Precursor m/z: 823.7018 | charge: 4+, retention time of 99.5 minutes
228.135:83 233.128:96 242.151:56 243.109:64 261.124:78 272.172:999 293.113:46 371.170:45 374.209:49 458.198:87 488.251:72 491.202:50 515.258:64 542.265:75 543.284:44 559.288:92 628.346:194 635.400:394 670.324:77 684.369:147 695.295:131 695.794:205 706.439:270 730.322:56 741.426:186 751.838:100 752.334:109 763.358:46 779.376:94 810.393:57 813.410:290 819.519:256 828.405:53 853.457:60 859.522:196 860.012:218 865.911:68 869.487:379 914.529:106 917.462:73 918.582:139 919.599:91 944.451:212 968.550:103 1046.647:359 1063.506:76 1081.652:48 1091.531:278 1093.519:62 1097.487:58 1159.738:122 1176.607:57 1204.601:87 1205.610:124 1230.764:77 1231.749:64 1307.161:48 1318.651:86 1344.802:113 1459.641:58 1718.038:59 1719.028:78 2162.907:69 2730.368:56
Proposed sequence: GRDEIIEMFLNQQPYLNAIQVLAPHLLR 99%
Modified residues: none | Formula: C149H239N41O41S | Calculated monoisotopic mass: 3290.7598 Da | Bonds covered: 16 of 27 | Measured neutral mass: 3290.778 Da | Order taken from the database: G1-E4, P14-L16, P24-R28
Labelled peaks:
228.135 83 ?
233.128 96 ?
242.151 56 ?
243.109 64 ?
261.124 78 ?
272.172 999 ?
293.113 46 ?
371.170 45 internal NQQ
374.209 49 internal PYL
458.198 87 b(4)
488.251 72 internal PYLN
491.202 50 ?
515.258 64 ?
542.265 75 ?
543.284 44 ?
559.288 92 internal PYLNA
628.346 194 ?
635.400 394 y(5)
670.324 77 ?
684.369 147 b(6)
695.295 131 ?
695.794 205 ?
706.439 270 y(6)
730.322 56 ?
741.426 186 ?
751.838 100 ?
752.334 109 ?
763.358 46 ?
779.376 94 b(13)-NH3^2
810.393 57 ?
813.410 290 b(7)
819.519 256 y(7)
828.405 53 ?
853.457 60 ?
859.522 196 y(15)^2
860.012 218 ?
865.911 68 ?
869.487 379 ?
914.529 106 ?
917.462 73 ?
918.582 139 y(8)
919.599 91 ?
944.451 212 b(8)
968.550 103 ?
1046.647 359 y(9)
1063.506 76 ?
1081.652 48 ?
1091.531 278 b(9)
1093.519 62 ?
1097.487 58 ?
1159.738 122 y(10)
1176.607 57 a(10)
1204.601 87 b(10)
1205.610 124 b(10) iso1
1230.764 77 y(11)
1231.749 64 ?
1307.161 48 ?
1318.651 86 b(11)
1344.802 113 y(12)
1459.641 58 ?
1718.038 59 y(15)
1719.028 78 y(15) iso1
2162.907 69 ?
2730.368 56 ?

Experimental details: Digestion enzyme: trypsin. Which fragmentation method? HCD.